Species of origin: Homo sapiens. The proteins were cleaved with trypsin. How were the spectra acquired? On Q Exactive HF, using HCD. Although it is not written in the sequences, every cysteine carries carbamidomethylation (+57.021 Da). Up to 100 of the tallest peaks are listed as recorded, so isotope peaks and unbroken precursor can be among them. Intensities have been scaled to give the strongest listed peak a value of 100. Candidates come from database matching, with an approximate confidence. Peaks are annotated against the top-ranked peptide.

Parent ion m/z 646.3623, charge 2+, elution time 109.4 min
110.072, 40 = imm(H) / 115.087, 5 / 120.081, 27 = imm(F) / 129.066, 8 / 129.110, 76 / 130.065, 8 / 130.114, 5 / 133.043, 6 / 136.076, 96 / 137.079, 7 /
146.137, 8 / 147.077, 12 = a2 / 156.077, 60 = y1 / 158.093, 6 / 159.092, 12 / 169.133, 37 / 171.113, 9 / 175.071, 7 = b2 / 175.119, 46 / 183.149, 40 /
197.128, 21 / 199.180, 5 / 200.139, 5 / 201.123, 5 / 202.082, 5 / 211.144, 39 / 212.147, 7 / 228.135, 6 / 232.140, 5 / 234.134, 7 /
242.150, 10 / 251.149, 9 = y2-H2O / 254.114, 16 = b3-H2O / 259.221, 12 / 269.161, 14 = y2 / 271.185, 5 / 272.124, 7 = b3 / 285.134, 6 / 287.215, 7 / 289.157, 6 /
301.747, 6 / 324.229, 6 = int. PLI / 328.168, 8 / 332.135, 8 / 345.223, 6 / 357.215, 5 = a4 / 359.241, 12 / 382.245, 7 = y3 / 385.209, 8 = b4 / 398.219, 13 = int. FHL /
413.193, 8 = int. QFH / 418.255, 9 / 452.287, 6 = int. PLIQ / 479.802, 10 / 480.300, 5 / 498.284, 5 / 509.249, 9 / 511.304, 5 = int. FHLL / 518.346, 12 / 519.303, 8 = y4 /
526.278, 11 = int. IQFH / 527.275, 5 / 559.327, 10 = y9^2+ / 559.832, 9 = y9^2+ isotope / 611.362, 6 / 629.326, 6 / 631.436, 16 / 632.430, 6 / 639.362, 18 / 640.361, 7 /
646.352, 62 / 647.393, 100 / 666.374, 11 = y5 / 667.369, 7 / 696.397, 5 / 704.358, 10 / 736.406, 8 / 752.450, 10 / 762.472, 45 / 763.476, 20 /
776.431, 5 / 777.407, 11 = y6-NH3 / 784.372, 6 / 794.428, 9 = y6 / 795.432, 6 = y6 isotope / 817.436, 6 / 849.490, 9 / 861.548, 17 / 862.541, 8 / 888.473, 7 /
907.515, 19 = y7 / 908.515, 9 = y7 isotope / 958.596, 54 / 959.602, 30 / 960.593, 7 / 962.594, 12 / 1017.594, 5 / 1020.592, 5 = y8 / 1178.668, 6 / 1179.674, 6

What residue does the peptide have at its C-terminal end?
The residue is histidine (H).

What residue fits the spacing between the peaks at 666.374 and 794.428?
The interval measures 128.054 and matches glutamine (Q), residue mass 128.059.

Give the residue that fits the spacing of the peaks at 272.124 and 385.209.
The spacing of 113.085 matches leucine or isoleucine (L/I), whose residue mass is 113.084.

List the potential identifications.
1. SSPLIQFHLLH | confident, 99%

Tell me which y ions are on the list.
y1, y2, y3, y4, y5, y6, y7, y8 and y9.

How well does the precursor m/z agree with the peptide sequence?
The m/z should be 646.3615 in theory, so the error is +1.2 ppm.

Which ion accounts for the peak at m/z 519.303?
The signal at m/z 519.303 corresponds to y4, namely the last 4 residues (HLLH), charge 1+.